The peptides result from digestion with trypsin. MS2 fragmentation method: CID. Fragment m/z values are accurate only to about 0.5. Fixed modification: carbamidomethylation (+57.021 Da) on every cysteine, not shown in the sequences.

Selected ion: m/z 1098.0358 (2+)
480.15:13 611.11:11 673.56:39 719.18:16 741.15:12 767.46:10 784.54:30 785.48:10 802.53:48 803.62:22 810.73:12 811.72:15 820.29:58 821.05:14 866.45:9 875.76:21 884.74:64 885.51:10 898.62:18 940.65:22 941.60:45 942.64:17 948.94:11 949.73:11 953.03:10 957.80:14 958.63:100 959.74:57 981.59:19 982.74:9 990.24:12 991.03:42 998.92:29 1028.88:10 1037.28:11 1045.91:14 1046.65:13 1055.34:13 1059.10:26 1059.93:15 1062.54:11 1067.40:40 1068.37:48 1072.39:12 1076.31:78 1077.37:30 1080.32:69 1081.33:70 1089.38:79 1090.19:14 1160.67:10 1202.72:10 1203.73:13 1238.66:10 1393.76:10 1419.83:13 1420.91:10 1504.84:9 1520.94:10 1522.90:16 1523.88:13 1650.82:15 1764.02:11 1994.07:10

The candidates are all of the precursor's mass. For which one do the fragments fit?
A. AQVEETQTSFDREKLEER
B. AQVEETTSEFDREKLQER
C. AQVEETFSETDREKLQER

Answer: B

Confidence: very high
Ion assignments: 673.56: y5 | 802.53: y6 | 958.63: y7 | 611.11: y9^2 | 719.18: y11^2 | 820.29: y13^2 | 884.74: y14^2 | 998.92: y16^2 | 1062.54: y17^2 | 1393.76: b12 | 1522.90: b13 | 1650.82: b14 | 1764.02: b15 | 784.54: y6-H2O | 941.60: y7-NH3 | 1202.72: y9-H2O | 1203.73: y9-NH3 | 1419.83: y11-NH3 | 875.76: y14-H2O^2 | 1504.84: b13-H2O | 1089.38: prec-H2O^2 | 785.48: y6-H2O+i | 803.62: y6+i | 942.64: y7-NH3+i | 959.74: y7+i | 1420.91: y11-NH3+i | 1523.88: b13+i